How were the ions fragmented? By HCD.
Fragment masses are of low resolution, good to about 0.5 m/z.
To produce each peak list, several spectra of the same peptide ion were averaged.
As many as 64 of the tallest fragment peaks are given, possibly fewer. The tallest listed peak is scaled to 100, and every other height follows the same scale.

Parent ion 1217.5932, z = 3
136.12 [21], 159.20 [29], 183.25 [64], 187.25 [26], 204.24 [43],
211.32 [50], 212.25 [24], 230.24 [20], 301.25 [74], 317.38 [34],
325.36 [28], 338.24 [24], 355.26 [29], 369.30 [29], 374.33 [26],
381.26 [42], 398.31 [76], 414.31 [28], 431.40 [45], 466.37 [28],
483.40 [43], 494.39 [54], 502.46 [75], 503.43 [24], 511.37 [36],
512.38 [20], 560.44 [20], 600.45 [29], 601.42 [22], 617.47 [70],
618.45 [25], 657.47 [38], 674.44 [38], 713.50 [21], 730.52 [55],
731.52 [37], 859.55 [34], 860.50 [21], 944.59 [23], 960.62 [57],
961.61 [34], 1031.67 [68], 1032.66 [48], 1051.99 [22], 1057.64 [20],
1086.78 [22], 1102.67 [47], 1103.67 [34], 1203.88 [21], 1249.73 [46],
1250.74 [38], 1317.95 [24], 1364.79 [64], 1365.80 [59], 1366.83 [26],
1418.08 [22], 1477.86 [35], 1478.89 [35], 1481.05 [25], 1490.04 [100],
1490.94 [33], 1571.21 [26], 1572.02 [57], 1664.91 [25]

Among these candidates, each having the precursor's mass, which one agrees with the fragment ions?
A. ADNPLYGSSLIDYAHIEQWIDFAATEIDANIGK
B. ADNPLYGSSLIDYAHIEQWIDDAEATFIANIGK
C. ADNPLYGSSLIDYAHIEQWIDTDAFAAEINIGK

A fits best. Matched b and y fragment ions: 22 for A, 18 for B and 17 for C.

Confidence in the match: firm, 99%
Interpreted peaks: 136.12 imm Y, 187.25 b2 or y2-NH3, 204.24 y2, 301.25 b3, 317.38 y3, 381.26 b4-NH3, 398.31 b4, 414.31 y4-NH3, 431.40 y4, 494.39 b5-NH3, 502.46 y5, 503.43 y5 13C, 511.37 b5, 600.45 y6-NH3, 617.47 y6, 618.45 y6 13C, 674.44 b6, 713.50 b7-H2O or y7-NH3, 730.52 y7, 859.55 y8, 860.50 y8 13C, 960.62 y9, 961.61 y9 13C, 1031.67 y10, 1032.66 y10 13C, 1102.67 y11, 1103.67 y11 13C, 1249.73 y12, 1250.74 y12 13C, 1364.79 y13, 1365.80 y13 13C, 1477.86 y14, 1478.89 y14 13C, 1571.21 y28 2+